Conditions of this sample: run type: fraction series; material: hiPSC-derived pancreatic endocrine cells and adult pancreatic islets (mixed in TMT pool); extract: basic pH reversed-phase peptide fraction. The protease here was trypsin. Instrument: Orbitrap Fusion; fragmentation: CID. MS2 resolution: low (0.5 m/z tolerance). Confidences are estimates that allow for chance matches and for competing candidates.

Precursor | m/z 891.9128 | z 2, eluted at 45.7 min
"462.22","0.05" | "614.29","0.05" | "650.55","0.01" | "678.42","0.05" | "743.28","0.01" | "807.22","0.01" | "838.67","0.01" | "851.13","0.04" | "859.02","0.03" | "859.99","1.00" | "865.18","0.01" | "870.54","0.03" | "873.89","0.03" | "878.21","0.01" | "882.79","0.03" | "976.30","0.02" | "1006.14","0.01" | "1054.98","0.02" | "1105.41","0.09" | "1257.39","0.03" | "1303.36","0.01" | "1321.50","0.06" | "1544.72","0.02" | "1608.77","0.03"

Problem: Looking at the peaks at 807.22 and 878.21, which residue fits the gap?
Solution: The peaks are 70.99 apart, matching alanine (A) with residue mass 71.04.

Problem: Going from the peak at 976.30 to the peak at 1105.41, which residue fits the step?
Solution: The residue matching the gap of 129.11 is glutamate (E), residue mass 129.04.

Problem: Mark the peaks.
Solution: 462.22: y4, 976.30: y9, 1105.41: y10 +E, 678.42: b3 +(tmt)-WM(ox)D, 807.22: b4 +E, 878.21: b5 +A, 1321.50: b9, 1608.77: b12 +TAD, 859.99: b5-H2O, 882.79: p-H2O 2+

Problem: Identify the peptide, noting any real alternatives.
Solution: (tmt)-WM(ox)DEAQSLDTADR
Estimated confidence: 99%

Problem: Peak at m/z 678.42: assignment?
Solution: That peak, m/z 678.42, is b3: the first 3 residues (WMD), charge 1+.

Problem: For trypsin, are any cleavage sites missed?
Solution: It has none.

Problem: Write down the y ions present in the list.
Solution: y4, y9 and y10.